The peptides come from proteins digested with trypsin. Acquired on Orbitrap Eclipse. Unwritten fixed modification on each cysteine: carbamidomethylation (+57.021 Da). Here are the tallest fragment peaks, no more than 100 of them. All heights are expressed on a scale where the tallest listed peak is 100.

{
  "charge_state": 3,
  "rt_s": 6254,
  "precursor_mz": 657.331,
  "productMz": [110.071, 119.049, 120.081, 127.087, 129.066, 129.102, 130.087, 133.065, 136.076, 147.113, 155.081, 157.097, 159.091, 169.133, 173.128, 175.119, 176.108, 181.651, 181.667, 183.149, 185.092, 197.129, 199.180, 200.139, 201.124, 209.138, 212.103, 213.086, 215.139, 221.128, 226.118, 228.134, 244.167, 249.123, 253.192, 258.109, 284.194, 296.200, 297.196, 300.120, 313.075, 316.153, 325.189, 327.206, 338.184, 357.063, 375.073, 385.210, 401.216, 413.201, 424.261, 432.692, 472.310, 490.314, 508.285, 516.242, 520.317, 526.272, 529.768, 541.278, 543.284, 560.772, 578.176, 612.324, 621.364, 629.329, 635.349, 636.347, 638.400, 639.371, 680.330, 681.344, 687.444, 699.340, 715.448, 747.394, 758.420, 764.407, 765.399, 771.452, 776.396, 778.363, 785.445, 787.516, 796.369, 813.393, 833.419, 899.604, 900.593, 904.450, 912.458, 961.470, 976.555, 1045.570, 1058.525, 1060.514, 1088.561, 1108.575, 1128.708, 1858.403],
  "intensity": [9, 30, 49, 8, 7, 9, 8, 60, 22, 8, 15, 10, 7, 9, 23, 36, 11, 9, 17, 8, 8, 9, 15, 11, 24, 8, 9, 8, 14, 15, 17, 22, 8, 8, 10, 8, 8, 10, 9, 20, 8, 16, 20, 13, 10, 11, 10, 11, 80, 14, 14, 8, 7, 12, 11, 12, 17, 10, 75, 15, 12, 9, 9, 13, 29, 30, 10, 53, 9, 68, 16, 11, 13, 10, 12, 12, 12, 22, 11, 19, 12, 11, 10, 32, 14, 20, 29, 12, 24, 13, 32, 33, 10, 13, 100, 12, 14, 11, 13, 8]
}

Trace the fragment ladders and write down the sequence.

In neutral form, the 3+ precursor at m/z 657.331 has a mass of 1968.971 Da.

y ladder as read from the C-terminus, with water plus a proton (19.018) as the base:
y1 175.119: +156.101 = R
y3 401.216: +226.097 = a gap consistent with E + P
y4 516.242: +115.026 = D
y5 629.329: +113.087 = L/I
y6 776.396: +147.067 = F
y7 833.419: +57.023 = G
y8 904.450: +71.031 = A
y9 961.470: +57.020 = G
y10 1058.525: +97.055 = P
The last y ion falls 911.45 short of MH+, which corresponds to a gap that this step does not resolve

b series, read from the N-terminus, beginning at a proton (1.007):
b2 155.081: +154.074 = a gap consistent with G + P
b? 541.278: +386.197 = a gap that this step does not resolve
b? 612.324: +71.046 = A
b? 699.340: +87.016 = S
b? 813.393: +114.053 = N
b? 912.458: +99.065 = V

Combined: <154.074><386.197>ASNVPGAGFLD<226.097>R. These steps give only the mass of each gap. Mass does not tell L from I, so L stands for either.

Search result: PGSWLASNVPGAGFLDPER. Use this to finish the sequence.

The gap of 154.074 is PG, calculated 154.074.
The gap of 386.197 is SWL, calculated 386.195.
The gap of 226.097 is PE, calculated 226.095.
Total: 1968.969 Da calculated, 1968.971 Da from the precursor.

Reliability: 99%
Marked peaks:
1058.525,y10
401.216,y3
529.768,y10++
120.081,imm. F
175.119,y1
961.470,y9
912.458,b9
629.329,y5
833.419,y7
325.189,int(VPGA)
813.393,b8
226.118,int(PGA)
155.081,b2
541.278,b5
796.369,b8-NH3
612.324,b6
904.450,y8
776.396,y6
516.242,y4
681.344,b7-H2O
699.340,b7
127.087,a2
159.091,imm. W